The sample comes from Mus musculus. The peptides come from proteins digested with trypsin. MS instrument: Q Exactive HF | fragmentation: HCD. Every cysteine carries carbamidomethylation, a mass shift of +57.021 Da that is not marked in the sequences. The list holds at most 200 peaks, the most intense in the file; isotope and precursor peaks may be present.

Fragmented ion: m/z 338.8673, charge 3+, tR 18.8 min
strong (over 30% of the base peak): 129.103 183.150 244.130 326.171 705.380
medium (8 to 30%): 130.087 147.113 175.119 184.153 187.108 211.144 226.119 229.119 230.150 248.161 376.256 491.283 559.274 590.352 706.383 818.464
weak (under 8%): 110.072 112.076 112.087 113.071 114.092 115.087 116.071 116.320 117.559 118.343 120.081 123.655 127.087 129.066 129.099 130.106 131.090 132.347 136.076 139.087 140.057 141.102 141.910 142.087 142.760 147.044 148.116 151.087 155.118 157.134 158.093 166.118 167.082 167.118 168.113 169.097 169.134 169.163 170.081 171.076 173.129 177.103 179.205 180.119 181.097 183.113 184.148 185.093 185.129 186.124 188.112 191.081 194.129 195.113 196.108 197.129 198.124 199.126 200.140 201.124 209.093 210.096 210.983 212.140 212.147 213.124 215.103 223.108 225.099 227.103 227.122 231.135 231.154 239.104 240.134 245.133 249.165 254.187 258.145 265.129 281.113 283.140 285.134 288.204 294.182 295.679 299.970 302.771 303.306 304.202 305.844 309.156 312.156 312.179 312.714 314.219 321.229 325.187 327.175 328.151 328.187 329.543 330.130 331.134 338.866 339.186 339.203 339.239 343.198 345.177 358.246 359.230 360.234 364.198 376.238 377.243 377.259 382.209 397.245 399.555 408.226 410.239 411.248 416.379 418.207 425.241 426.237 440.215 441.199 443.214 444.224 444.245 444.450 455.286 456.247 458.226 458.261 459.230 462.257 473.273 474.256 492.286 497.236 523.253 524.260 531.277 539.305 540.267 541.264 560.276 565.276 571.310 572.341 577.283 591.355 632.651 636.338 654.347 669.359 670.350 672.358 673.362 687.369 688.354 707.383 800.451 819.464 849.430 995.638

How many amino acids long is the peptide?
Residue count: 9.

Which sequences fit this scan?
VPIDVDKTK
Reliability: confident
Competing matches: none

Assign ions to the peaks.
116.071 = y2-NH3++, 129.103 = y1-H2O, 130.087 = y1-NH3, 130.106 = y1-H2O isotope, 131.090 = y1-NH3 isotope, 147.113 = y1, 148.116 = y1 isotope, 169.134 = a2, 180.119 = y3-NH3++, 197.129 = b2, 230.150 = y2-H2O, 231.135 = y2-NH3, 231.154 = y2-H2O isotope, 248.161 = y2, 249.165 = y2 isotope, 295.679 = y5++, 305.844 = y8+++, 326.171 = int. PID, 327.175 = int. PID isotope, 328.187 = int. IDV, 330.130 = int. DVD, 331.134 = int. DVD isotope, 338.866 = prec+++, 343.198 = int. VDK, 345.177 = int. DKT, 358.246 = y3-H2O, 359.230 = y3-NH3, 376.256 = y3, 377.259 = y3 isotope, 397.245 = a4, 425.241 = b4, 443.214 = int. IDVD, 444.245 = int. VDKT, 458.226 = int. DVDK, 458.261 = y8++, 459.230 = int. DVDK isotope, 473.273 = y4-H2O, 474.256 = y4-NH3, 491.283 = y4, 492.286 = y4 isotope, 540.267 = int. PIDVD, 572.341 = y5-H2O, 590.352 = y5, 591.355 = y5 isotope, 687.369 = y6-H2O, 688.354 = y6-NH3, 705.380 = y6, 706.383 = y6 isotope, 707.383 = y6 2nd isotope, 800.451 = y7-H2O, 818.464 = y7, 819.464 = y7 isotope